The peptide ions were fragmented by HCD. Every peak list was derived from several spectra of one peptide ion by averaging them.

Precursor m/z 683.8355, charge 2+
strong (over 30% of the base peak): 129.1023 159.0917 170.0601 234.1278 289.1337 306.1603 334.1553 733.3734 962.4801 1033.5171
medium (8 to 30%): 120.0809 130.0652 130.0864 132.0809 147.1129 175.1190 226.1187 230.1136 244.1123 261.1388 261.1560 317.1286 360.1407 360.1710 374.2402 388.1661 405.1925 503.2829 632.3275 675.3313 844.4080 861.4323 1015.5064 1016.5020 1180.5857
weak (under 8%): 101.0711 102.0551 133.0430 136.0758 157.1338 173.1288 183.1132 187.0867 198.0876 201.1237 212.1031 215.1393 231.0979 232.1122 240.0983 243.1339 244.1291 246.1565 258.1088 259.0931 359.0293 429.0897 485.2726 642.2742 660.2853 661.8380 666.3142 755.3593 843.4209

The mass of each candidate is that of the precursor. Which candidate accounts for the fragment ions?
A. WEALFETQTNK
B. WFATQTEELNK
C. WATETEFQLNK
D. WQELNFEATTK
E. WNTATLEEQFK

The answer is WFATQTEELNK, option B. The number of matched b and y ions is 3 for A, 12 for B, 4 for C, 2 for D and 2 for E.

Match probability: 0.99
Explained peaks:
a2: 306.1603
y9: 1033.5171
imm W: 159.0917
y8: 962.4801
b2: 334.1553
y6: 733.3734
y1-H2O: 129.1023
y2: 261.1560
y10: 1180.5857
y4: 503.2829
y3: 374.2402
y1: 147.1129
imm F: 120.0809
y5: 632.3275
b3: 405.1925
y7: 861.4323
y7-NH3: 844.4080
y9-H2O iso1: 1016.5020
y9-H2O: 1015.5064
internal TEE: 360.1407
internal TQ: 230.1136
y1-NH3: 130.0864
y2-NH3: 244.1291
imm Q: 101.0711
imm E: 102.0551
internal TQ-H2O: 212.1031
internal EL: 243.1339
internal TE: 231.0979
y4-H2O: 485.2726
internal EL-CO: 215.1393
internal EE: 259.0931
y7-H2O: 843.4209